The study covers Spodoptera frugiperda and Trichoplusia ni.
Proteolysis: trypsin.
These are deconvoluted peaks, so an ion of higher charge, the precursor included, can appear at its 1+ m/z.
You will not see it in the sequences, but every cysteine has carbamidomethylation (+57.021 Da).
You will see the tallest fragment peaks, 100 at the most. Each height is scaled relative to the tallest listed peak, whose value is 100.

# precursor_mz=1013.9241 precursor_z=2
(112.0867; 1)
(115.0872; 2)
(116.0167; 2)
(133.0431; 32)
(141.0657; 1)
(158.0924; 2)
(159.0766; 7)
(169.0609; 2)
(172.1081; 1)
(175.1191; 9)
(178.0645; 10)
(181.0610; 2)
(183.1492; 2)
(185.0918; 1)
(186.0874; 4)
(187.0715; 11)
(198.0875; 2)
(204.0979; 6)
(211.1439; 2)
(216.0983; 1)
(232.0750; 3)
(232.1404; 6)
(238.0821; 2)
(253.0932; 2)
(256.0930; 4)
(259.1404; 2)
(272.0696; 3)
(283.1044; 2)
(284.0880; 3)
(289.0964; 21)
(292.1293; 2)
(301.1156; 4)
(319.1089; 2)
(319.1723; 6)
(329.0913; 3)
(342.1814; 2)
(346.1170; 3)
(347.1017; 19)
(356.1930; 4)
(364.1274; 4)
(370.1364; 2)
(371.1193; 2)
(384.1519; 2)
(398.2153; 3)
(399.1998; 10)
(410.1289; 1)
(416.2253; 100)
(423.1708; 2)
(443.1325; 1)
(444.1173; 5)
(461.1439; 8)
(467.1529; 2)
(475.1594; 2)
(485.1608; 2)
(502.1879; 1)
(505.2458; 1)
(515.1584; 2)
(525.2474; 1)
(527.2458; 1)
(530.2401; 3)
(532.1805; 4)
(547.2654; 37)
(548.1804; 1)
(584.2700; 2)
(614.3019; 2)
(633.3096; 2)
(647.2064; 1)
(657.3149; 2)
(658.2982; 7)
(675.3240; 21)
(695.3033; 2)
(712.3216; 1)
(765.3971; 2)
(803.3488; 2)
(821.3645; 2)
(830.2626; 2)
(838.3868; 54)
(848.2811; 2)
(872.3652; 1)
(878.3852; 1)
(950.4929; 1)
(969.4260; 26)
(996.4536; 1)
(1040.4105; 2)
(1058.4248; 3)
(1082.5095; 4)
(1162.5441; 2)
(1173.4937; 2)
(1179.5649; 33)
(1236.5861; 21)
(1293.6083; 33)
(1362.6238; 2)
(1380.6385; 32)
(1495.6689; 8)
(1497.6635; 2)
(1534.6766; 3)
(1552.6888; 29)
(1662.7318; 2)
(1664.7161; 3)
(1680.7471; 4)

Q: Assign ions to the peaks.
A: y1+ 175.1191 | y2+ 232.1404 | y3+ 319.1723 | y4+ 416.2253 | y5+ 547.2654 | y6+ 675.3240 | y7+ 838.3868 | y8+ 969.4260 | y9+ 1082.5095 | y10+ 1179.5649 | y11+ 1236.5861 | y12+ 1293.6083 | y13+ 1380.6385 | y14+ 1495.6689 | y15+ 1552.6888 | y16+ 1680.7471 | b2+ 187.0715 | b3+ 347.1017 | b4+ 475.1594 | b5+ 532.1805 | b6+ 647.2064 | b9+ 848.2811 | b11+ 1058.4248 | y1-NH3+ 158.0924 | y4-H2O+ 398.2153 | y4-NH3+ 399.1998 | y5-NH3+ 530.2401 | y6-H2O+ 657.3149 | y6-NH3+ 658.2982 | y7-NH3+ 821.3645 | y10-NH3+ 1162.5441 | y13-H2O+ 1362.6238 | y15-H2O+ 1534.6766 | y16-H2O+ 1662.7318 | b2-H2O+ 169.0609 | b3-H2O+ 329.0913 | b5-NH3+ 515.1584 | b11-H2O+ 1040.4105 | a2+ 159.0766 | a3+ 319.1089 | internal PL-CO 183.1492 | internal PS 185.0918 | internal QG 186.0874 | internal PL 211.1439 | internal AC 232.0750 | internal CQ 289.0964 | internal YQ 292.1293 | internal QGD 301.1156 | internal CQG 346.1170 | internal MYQ 423.1708 | internal CQGD 461.1439 | internal PLMY 505.2458 | internal PLMYQ 633.3096 | imm R-NH3 112.0867 | imm C(cam) 133.0431

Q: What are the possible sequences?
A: DACQGDSGGPLMYQMPSGR (99%)

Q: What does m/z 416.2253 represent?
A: That peak, m/z 416.2253, is y4+: the last 4 residues (PSGR), charge 1+.